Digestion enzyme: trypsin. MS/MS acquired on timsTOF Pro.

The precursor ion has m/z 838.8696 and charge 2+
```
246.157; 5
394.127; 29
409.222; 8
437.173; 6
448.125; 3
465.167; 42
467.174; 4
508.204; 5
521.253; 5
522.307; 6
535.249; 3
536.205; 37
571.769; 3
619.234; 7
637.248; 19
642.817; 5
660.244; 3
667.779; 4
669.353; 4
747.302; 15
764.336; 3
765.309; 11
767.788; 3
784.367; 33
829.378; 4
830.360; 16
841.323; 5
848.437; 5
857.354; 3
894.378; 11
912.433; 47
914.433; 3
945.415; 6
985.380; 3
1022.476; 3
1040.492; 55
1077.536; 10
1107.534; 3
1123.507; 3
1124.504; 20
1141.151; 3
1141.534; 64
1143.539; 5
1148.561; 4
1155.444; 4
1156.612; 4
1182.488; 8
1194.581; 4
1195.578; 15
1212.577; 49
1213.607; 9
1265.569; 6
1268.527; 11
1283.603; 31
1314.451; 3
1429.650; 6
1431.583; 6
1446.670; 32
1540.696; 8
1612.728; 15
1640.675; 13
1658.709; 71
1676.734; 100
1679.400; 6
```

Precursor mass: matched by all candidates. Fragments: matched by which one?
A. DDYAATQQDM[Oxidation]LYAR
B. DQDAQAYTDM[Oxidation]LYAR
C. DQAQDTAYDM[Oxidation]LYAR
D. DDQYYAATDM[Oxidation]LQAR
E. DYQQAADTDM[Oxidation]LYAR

Candidate A.

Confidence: very strong
Peak assignments:
246.157 → y2
409.222 → y3
522.307 → y4
669.353 → y5
784.367 → y6
912.433 → y7
1040.492 → y8
1141.534 → y9
1212.577 → y10
1283.603 → y11
1446.670 → y12
394.127 → b3
465.167 → b4
536.205 → b5
637.248 → b6
765.309 → b7
1155.444 → b10
1268.527 → b11
1431.583 → b12
848.437 → y7-64
1022.476 → y8-18
1077.536 → y9-64
1123.507 → y9-18
1124.504 → y9-17
1194.581 → y10-18
1429.650 → y12-17
619.234 → b6-18
747.302 → b7-18
437.173 → a4
508.204 → a5
830.360 → prec-17^2+
1676.734 → prec